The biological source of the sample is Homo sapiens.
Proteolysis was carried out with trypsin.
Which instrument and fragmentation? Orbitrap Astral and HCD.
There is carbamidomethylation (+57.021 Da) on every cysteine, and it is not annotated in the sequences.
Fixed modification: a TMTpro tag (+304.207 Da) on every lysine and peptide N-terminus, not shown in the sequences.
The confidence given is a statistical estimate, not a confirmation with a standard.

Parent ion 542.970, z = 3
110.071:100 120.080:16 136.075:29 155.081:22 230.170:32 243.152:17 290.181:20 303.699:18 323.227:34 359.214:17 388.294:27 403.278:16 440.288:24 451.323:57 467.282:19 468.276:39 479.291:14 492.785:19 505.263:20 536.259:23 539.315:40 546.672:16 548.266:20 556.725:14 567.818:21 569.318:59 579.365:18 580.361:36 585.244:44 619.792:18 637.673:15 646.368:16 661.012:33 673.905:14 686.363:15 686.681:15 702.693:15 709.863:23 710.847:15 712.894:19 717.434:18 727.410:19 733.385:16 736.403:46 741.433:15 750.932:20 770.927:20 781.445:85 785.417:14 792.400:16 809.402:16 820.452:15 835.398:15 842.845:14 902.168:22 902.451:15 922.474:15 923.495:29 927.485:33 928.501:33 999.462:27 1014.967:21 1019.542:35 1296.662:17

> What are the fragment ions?
y1 +K 451.323, y2 +E 580.361, y3^2+ +H 359.214, b1 +Y 468.276, b2 +A 539.315, b4 +LE 781.445, a1 440.288, Imm-H 110.071, Imm-Y 136.075

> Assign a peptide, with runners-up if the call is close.
YALEEHEK
Posterior probability: 0.99

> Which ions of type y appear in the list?
y1, y2 and y3.

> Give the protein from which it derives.
Protein unc-13 homolog B (UNC13B, O14795), residues 1017 to 1024.

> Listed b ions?
b1, b2 and b4.